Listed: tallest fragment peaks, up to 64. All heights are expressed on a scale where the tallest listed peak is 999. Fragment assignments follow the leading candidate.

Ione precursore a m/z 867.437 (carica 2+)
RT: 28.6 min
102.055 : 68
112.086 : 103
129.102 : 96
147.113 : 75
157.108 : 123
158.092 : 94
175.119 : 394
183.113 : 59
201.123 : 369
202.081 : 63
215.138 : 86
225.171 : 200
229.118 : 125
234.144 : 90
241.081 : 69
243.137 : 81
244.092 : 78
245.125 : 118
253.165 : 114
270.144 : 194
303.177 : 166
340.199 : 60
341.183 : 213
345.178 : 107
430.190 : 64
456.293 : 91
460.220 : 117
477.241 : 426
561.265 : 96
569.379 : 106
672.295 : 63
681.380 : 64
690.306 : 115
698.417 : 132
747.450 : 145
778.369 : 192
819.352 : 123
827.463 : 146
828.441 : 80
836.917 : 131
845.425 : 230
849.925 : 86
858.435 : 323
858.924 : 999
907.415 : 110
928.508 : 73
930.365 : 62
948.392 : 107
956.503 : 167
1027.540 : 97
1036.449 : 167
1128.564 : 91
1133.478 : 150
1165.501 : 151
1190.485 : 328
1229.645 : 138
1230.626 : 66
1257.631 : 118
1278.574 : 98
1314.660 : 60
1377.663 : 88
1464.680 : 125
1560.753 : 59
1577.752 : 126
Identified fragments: 175.119 [y1]; 477.241 [y5]; 778.369 [y8]; 907.415 [y9]; 1036.449 [y10]; 1165.501 [y11]; 1278.574 [y12]; 1377.663 [y13]; 1464.680 [y14]; 1577.752 [y15]; 456.293 [b4]; 569.379 [b5]; 698.417 [b6]; 827.463 [b7]; 956.503 [b8]; 1027.540 [b9]; 1257.631 [b11]; 1314.660 [b12]; 157.108 [y1-H2O]; 158.092 [y1-NH3]; 245.125 [y2-NH3]; 460.220 [y5-NH3]; 690.306 [y7-NH3]; 1560.753 [y15-NH3]; 253.165 [b2-NH3]; 340.199 [b3-NH3]; 681.380 [b6-NH3]; 928.508 [a8]; 1229.645 [a11]; 858.435 [prec-H2O++]; 858.924 [prec-NH3++]; 183.113 [int. LS-H2O]; 201.123 [int. LS]; 244.092 [int. EGG]; 102.055 [immonium E]; 112.086 [immonium R-NH3]
Putative peptide: RLSVLEEEATEGGTSR (prob. 99%)
Modifications: none; Elemental formula: C70H120N22O29; Monoisotopic mass: 1732.8592 Da; Matched intensity: 63%; Backbone bonds with an ion: 12 of 15; Precursor neutral mass: 1732.859 Da

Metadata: The fragments were produced by HCD. Sample: chemically synthesised peptides.